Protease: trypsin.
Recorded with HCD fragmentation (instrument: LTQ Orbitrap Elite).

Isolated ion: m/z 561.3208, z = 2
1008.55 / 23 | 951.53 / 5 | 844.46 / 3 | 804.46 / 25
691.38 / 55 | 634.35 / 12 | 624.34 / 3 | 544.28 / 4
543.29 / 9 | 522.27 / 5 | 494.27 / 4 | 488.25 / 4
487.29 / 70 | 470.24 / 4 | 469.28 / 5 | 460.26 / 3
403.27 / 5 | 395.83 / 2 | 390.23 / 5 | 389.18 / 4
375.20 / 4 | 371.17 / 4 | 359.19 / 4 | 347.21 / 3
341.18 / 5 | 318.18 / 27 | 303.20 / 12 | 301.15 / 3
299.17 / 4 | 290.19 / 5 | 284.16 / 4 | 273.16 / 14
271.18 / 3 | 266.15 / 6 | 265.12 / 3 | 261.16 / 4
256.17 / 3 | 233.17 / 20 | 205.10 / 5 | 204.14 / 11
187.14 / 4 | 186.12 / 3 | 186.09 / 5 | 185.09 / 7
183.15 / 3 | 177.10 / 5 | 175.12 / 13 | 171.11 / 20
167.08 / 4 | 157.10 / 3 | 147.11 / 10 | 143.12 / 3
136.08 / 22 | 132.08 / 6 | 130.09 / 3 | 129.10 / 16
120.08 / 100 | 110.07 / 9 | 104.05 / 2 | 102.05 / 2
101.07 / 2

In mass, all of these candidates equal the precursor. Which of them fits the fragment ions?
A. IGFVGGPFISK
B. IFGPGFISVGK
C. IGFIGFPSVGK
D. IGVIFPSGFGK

Best fit: C

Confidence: 99%
Ions assigned:
ion	m/z
y1	147.11
y2	204.14
y3	303.20
y4	390.23
y5	487.29
y6	634.35
y7	691.38
y8	804.46
y9	951.53
y10	1008.55
b2	171.11
b3	318.18
y1-H2O	129.10
y1-NH3	130.09
y2-H2O	186.12
y5-H2O	469.28
a2	143.12
a3	290.19
internal-VG	157.10
internal-PS-H2O	167.08
internal-GF-CO	177.10
internal-PS	185.09
internal-GF	205.10
internal-FI-CO	233.17
internal-FI	261.16
internal-PSV-H2O	266.15
internal-PSV	284.16
internal-PSVG	341.18
internal-GFIG	375.20
internal-GFPS	389.18
F immonium	120.08